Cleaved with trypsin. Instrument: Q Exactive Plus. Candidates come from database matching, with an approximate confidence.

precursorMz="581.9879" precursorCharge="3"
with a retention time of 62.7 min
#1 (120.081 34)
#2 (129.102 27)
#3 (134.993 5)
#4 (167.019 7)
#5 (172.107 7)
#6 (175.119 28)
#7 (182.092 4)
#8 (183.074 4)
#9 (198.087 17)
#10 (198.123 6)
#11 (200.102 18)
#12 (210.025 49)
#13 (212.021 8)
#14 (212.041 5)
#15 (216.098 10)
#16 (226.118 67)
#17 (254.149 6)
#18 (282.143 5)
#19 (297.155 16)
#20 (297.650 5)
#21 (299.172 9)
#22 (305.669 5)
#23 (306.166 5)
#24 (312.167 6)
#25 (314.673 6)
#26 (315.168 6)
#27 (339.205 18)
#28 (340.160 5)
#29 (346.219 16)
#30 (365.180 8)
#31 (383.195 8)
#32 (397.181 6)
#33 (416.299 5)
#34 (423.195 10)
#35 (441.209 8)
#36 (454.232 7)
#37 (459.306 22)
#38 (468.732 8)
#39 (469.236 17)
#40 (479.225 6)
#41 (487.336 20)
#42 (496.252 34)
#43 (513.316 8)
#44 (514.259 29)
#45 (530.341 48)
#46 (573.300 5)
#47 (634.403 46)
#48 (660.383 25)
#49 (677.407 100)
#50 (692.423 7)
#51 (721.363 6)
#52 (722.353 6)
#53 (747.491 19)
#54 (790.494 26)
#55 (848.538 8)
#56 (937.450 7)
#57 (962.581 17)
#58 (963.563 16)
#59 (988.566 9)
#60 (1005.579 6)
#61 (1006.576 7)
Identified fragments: {"175.119": "y1 +R", "346.219": "y2 +K[+43.0058]", "459.306": "y3 +I", "530.341": "y4 +A", "677.407": "y5 +F", "339.205": "y5^2", "790.494": "y6 +L", "1005.579": "y8 +NT", "200.102": "b2 +QA", "299.172": "b3 +V", "514.259": "b5 +TN", "513.316": "y4-NH3", "660.383": "y5-NH3", "988.566": "y8-NH3", "182.092": "b2-H2O", "183.074": "b2-NH3", "282.143": "b3-NH3", "383.195": "b4-NH3", "496.252": "b5-H2O", "721.363": "b7-H2O", "722.353": "b7-NH3", "172.107": "a2", "198.087": "int(TN-H2O)", "198.123": "int(PQ-CO)", "216.098": "int(TN)", "226.118": "int(PQ)", "297.155": "int(VTN-H2O)", "315.168": "int(VTN)", "340.160": "int(NPQ)", "441.209": "int(TNPQ)", "120.081": "imm. F", "1006.576": "y8 isotope"}
First choice: QAVTNPQNTLFAIK[+43.0058]R
Reliability: 90%
Chemical formula: C76H126N24O23; Explained intensity: 64%; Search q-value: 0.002; Neutral mass: 1742.942 Da; Order not shown by the fragments: Q1-A2, T4-N5, P6-Q7, N8-T9